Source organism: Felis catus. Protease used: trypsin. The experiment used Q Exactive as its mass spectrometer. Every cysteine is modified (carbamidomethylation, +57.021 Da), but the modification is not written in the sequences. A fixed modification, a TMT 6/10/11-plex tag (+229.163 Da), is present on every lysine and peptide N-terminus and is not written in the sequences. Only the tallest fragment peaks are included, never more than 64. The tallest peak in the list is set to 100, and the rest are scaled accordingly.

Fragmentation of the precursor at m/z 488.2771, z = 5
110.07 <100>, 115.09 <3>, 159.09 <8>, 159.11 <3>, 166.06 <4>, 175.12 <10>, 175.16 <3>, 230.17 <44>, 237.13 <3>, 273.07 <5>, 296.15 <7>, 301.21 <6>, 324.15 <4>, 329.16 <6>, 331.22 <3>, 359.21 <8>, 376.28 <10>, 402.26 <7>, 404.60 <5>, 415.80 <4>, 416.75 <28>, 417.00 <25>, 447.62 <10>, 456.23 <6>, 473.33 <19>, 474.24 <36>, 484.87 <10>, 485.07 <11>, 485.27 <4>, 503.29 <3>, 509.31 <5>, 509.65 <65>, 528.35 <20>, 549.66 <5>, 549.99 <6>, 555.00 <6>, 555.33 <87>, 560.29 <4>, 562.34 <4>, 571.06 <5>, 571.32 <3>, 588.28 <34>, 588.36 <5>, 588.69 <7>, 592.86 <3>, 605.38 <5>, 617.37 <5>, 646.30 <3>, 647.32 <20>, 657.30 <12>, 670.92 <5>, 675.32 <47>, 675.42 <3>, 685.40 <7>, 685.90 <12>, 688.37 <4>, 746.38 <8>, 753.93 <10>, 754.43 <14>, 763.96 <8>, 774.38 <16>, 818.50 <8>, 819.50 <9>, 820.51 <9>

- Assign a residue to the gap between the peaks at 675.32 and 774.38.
  Delta = 99.06; match: valine (V) (residue mass 99.07).

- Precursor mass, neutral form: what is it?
  The calculation (m/z − 1.00728) × 5 returns 2436.349 Da.

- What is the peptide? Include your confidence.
  EDNSVHWERPQKPK
ID confidence: 0.99

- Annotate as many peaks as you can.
  110.07 (imm(H)), 159.09 (imm(W)), 230.17 (cleaved tag), 237.13 (internal VH), 296.15 (internal HW-28), 324.15 (internal HW), 331.22 (a1), 359.21 (b1), 376.28 (y1), 404.60 (y6^3), 415.80 (y3^2), 447.62 (y7^3), 456.23 (b6^2), 473.33 (y2), 474.24 (b2), 484.87 (prec-17^5), 485.07 (prec-17^5 iso1), 485.27 (prec-17^5 iso2), 509.65 (y8^3), 528.35 (y5^2), 555.33 (y9^3), 560.29 (a3), 588.28 (b3), 588.36 (y10^3), 588.69 (y10^3 iso1), 617.37 (y11^3), 647.32 (a4), 657.30 (b4-18), 670.92 (y7^2), 675.32 (b4), 763.96 (y8^2), 774.38 (b5)